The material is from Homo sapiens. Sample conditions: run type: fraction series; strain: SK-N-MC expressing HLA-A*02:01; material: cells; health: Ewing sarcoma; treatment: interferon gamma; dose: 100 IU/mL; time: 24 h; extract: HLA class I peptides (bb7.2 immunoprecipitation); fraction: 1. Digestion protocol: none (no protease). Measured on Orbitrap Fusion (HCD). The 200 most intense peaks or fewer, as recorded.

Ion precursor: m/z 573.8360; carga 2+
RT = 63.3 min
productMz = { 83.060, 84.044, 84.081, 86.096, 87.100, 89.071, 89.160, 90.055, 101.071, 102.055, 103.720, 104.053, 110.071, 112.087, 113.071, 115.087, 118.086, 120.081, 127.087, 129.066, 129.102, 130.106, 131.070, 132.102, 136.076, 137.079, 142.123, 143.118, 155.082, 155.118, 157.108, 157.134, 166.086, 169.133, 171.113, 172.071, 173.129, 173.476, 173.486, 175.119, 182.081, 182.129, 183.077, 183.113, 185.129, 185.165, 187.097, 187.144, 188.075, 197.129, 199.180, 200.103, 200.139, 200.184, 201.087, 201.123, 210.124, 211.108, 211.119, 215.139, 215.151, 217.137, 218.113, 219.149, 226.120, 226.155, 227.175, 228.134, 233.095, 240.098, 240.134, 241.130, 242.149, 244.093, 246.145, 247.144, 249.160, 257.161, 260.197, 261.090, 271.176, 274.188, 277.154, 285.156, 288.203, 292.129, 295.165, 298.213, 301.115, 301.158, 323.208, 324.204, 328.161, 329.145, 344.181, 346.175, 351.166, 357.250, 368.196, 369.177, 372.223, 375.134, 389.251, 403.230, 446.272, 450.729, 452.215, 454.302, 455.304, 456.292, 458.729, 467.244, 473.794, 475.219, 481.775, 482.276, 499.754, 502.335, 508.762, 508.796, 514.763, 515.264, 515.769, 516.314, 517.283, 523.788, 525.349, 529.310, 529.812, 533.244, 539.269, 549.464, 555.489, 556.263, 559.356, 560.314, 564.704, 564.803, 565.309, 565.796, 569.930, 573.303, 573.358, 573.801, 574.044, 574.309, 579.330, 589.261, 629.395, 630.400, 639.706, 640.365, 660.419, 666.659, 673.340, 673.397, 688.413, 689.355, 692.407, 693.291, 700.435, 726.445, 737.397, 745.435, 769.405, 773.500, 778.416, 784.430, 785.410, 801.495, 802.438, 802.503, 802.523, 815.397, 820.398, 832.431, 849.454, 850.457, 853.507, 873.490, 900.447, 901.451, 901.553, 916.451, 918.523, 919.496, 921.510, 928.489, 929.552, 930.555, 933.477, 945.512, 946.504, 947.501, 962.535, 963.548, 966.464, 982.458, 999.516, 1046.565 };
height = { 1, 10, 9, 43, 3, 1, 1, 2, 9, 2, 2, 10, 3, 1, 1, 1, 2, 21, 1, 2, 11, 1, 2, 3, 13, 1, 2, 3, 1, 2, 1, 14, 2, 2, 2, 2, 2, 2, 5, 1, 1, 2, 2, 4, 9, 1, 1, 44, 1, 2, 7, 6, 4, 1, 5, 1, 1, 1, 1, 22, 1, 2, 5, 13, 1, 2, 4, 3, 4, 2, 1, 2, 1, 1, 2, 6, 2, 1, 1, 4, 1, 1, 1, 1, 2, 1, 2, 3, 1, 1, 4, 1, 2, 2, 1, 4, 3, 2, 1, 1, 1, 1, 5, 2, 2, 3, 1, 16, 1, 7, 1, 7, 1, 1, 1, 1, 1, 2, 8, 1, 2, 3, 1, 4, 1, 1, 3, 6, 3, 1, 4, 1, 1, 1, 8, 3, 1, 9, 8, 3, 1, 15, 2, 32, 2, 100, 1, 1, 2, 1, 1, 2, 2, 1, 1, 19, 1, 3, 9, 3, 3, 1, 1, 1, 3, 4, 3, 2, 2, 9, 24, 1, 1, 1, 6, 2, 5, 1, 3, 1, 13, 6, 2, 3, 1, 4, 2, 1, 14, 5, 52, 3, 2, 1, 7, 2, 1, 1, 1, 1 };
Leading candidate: ALLARYIQQA
Certainty: 0.99
PTMs: none; Elemental formula: C52H87N15O14; Matched intensity: 22%; Measured neutral mass: 1145.657 Da; Order not shown by the fragments: A1-L2
Peak identities:
84.044  immonium Q-NH3
86.096  immonium L/I
87.100  immonium L/I 13C
90.055  y1
101.071  immonium Q
112.087  immonium R-NH3
136.076  immonium Y
137.079  immonium Y 13C
157.134  a2
185.129  b2
200.103  y2-H2O
201.087  y2-NH3
218.113  y2
298.213  b3
328.161  y3-H2O
329.145  y3-NH3
346.175  y3
481.775  y8^2
482.276  y8^2 13C
525.349  b5
529.310  b9^2
529.812  b9^2 13C
660.419  a6
688.413  b6
773.500  a7
778.416  y6
801.495  b7
802.503  b7 13C
832.431  y7-NH3
849.454  y7
850.457  y7 13C
929.552  b8
930.555  b8 13C
945.512  y8-NH3
962.535  y8
Another precursor seems to contribute: TLMENGITRL, charge 2, m/z 574.31; its peaks: y1 132.102, b2 215.139, y2 288.203, y3 389.251, b4 475.219, y4 502.335, y5 559.356, b5 589.261, y6 673.397, y7 802.438, y8 933.477, y9 1046.565